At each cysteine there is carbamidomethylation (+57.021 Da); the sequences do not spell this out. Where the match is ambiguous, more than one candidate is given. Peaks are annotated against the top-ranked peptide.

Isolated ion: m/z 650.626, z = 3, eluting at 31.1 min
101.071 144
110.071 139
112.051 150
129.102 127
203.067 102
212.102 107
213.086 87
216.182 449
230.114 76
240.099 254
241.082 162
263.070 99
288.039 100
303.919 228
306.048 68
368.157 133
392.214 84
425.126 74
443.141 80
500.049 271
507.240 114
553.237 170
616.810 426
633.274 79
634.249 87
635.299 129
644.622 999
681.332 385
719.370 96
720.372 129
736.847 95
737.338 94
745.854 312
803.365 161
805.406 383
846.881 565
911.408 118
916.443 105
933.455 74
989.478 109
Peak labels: y8+ 989.478 | y10++ 616.810 | y11++ 681.332 | y12++ 745.854 | y13++ 803.365 | y14++ 846.881 | y15++ 911.408 | y12-H2O++ 736.847 | y12-NH3++ 737.338 | b2-H2O+ 240.099 | b2-NH3+ 241.082 | b4-NH3+ 443.141 | a1+ 101.071 | a2+ 230.114 | prec-H2O+++ 644.622 | internal SD 203.067
Candidate: QESDEESRPQNTNYPR - 90%
Modified residues: none
Elemental formula: C78H120N26O33
Monoisotopic mass: 1948.8511 Da
Measured neutral mass: 1948.856 Da

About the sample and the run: The biological source of the sample is Mus musculus. The sample: genotype: wild type; health: healthy. The protease here was trypsin. Peptides were fragmented with HCD and the spectra were recorded on Q Exactive HF-X.